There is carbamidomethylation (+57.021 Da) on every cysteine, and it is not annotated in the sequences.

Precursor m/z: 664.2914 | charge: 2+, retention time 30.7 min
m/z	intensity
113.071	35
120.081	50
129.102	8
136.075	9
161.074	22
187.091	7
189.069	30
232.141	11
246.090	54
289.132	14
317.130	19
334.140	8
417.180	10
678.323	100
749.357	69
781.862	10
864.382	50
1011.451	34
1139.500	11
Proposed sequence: GMGAFDAPGYEGR
Match confidence: 99%
Modifications: none | Formula: C57H82N16O19S | Monoisotopic mass: 1326.5663 Da | Intensity explained: 87% | Bond coverage: 7 of 12 | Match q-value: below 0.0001 | Protein match: Transketolase (CCNA_03735, A0A0H3CFS6) | Observed mass: 1326.568 Da | Stretches of unproven order: G1-M2, P8-E11, G12-R13
Annotated peaks:
imm. F 120.081
imm. Y 136.075
a2 161.074
b2 189.069
y2 232.141
b3 246.090
a4 289.132
b4 317.130
internal AFD 334.140
y6 678.323
y7 749.357
y8 864.382
y9 1011.451
y11 1139.500

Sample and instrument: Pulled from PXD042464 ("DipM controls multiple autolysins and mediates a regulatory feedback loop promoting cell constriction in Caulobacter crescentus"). Species: Caulobacter vibrioides. Sample conditions: strain: NA1000 derivative; material: cells; extract: anti-FLAG co-immunoprecipitation after formaldehyde crosslinking. Proteolysis: trypsin. The spectra come from Q Exactive Plus, and fragmentation was by HCD.